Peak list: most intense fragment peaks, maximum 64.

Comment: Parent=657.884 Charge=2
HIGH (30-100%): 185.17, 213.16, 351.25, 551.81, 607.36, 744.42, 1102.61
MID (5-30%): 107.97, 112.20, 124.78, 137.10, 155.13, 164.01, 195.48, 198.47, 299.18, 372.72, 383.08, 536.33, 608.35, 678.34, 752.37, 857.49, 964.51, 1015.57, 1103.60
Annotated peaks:
  155.13 y1
  185.17 a2
  213.16 b2
  351.25 y3
  372.72 y7^2
  536.33 y5
  551.81 y11^2
  607.36 y6
  608.35 y12^2
  744.42 y7
  857.49 y8
  964.51 b10
  1015.57 y10
  1102.61 y11
Hits:
#1 VLSGTIHAGQPVK(+8) | high
Formula: C52[13C]6H99N15[15N]2O17; Intensity explained: 73%; Backbone bonds with an ion: 9 of 12; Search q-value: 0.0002; Protein match: 116 kDa U5 small nuclear ribonucleoprotein component (EFTUD2, Q15029); Residues the ladder does not order: G4-T5, G9-Q10, P11-V12

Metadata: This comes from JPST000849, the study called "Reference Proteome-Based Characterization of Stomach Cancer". In terms of species, the sample is from Homo sapiens. Sample details: strain: SNU-1; material: cells; health: stomach cancer; fraction: fraction 7. Digest: trypsin. Spectra were recorded on Q Exactive using HCD fragmentation.